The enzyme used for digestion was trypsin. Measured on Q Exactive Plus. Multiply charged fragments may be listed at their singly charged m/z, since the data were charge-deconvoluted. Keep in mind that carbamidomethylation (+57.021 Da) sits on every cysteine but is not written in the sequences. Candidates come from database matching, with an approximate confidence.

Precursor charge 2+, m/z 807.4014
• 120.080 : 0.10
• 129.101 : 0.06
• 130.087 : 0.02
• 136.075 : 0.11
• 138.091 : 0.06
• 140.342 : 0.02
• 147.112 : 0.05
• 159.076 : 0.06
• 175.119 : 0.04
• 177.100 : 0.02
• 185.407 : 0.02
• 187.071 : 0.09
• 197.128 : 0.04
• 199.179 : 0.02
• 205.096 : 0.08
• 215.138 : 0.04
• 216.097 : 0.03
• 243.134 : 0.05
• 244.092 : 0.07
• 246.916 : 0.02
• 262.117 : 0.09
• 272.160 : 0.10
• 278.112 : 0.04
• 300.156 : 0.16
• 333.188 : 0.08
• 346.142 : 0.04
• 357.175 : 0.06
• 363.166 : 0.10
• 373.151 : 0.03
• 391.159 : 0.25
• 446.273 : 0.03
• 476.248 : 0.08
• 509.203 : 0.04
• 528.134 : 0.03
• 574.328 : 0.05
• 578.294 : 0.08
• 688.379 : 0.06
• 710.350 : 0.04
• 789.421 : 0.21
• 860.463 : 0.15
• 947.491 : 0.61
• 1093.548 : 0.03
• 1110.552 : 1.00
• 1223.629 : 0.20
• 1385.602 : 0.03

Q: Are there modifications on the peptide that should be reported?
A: No, none to report.

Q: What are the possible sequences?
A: FGGEIYSATNQLGTR - near certain, 99%

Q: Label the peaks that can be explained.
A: F immonium = 120.08, Y immonium = 136.08, internal SA = 159.08, y_1 = 175.12, a_2 = 177.10, internal GE = 187.07, b_2 = 205.10, internal EI-CO = 215.14, internal TN = 216.10, internal EI = 243.13, internal GGE = 244.09, b_3 = 262.12, internal LGT = 272.16, internal GEI = 300.16, y_3 = 333.19, internal GGEI = 357.18, a_4 = 363.17, b_4-H2O = 373.15, b_4 = 391.16, y_4 = 446.27, y_5 = 574.33, y_6 = 688.38, y_7 = 789.42, y_8 = 860.46, y_9 = 947.49, y_10 = 1110.55, y_11 = 1223.63

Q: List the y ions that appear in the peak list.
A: y1, y3, y4, y5, y6, y7, y8, y9, y10 and y11.